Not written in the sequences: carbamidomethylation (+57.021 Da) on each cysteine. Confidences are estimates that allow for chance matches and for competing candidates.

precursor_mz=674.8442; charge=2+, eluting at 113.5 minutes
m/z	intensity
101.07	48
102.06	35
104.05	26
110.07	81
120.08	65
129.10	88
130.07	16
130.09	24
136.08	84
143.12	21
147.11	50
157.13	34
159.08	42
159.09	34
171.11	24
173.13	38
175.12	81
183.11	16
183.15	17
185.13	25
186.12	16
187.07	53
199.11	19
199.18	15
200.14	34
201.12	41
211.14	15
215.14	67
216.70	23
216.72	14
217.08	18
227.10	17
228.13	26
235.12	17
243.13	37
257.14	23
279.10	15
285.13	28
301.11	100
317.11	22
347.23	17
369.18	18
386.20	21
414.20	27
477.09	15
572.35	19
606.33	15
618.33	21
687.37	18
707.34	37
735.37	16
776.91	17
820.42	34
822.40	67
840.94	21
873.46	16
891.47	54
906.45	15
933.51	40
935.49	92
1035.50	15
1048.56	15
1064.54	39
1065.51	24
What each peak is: 101.07 is immonium Q, 102.06 is immonium E, 104.05 is immonium M, 129.10 is y1-H2O, 130.09 is y1-NH3, 147.11 is y1, 159.08 is a2, 187.07 is b2, 301.11 is b3, 347.23 is y3, 386.20 is a4, 414.20 is b4, 606.33 is y5, 735.37 is y6, 822.40 is y7, 935.49 is y8, 1048.56 is y9
Top candidate: DANILSEQMSLK (99%)
Elemental formula: C56H97N15O21S
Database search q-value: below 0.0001
From protein: Calmodulin-regulated spectrin-associated protein 1 (CAMSAP1, Q5T5Y3)
Location: 1187-1198
Organism: Homo sapiens
Neutral mass: 1347.674 Da
Order not shown by the fragments: D1-A2, Q8-M9, S10-L11

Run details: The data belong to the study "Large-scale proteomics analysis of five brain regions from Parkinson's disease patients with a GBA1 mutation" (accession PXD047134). The sample analysed here came from Homo sapiens. Conditions of this sample: material: brain tissue; clinical group: idiopathic Parkinson's disease. Digest: trypsin. Fragmentation was carried out by HCD, with Q Exactive HF as the instrument.